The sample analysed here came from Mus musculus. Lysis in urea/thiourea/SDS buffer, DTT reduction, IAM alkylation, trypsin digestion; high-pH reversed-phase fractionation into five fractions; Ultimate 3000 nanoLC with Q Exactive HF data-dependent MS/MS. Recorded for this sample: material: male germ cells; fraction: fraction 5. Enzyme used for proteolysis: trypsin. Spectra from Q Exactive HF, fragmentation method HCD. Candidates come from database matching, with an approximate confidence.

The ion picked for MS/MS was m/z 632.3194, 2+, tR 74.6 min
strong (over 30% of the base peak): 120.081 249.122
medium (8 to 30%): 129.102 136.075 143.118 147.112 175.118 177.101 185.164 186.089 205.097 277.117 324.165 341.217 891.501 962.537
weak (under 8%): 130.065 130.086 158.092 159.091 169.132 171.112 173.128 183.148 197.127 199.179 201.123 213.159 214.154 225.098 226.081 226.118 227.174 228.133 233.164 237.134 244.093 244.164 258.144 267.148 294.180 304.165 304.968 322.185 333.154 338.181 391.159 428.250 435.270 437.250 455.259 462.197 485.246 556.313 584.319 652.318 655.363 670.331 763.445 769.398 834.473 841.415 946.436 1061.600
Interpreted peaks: 455.259 -> y4 | 277.117 -> b2 | 391.159 -> b3 | 462.197 -> b4 | 946.436 -> b8 | 201.123 -> y2-18 | 437.250 -> y4-18 | 249.122 -> a2 | 324.165 -> internal SHV | 333.154 -> internal NAF | 338.181 -> internal LSH | 485.246 -> internal FLSH | 120.081 -> Imm-F
Proposed sequence: FENAFLSHVIS (confidence 0.75)
Neutral mass: 1262.624 Da